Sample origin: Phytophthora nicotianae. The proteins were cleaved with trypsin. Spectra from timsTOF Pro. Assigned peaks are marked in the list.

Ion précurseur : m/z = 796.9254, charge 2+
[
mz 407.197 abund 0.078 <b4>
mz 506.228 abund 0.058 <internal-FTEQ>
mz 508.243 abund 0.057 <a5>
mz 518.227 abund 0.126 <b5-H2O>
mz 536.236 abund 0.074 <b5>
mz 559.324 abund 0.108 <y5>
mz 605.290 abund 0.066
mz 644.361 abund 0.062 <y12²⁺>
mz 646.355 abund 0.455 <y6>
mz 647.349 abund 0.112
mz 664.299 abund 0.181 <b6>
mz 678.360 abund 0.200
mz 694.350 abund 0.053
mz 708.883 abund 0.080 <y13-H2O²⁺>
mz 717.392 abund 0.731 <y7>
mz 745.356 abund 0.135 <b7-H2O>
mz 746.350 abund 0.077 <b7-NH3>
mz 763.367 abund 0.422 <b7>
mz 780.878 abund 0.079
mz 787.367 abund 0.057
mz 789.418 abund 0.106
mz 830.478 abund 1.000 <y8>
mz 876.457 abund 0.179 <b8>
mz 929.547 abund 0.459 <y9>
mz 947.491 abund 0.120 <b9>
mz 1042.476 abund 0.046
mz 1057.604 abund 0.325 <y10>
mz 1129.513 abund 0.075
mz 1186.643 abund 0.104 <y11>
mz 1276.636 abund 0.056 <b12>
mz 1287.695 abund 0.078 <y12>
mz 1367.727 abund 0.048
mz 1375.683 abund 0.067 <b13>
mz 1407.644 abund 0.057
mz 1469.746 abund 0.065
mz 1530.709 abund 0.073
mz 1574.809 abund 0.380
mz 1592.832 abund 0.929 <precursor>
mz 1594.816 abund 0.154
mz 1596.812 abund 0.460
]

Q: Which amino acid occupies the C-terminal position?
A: Lysine, K.

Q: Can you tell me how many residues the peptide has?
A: The peptide has 15 residues.

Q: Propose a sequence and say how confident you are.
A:
#1 SAFTEQVLASNQVAK (confidence 0.99)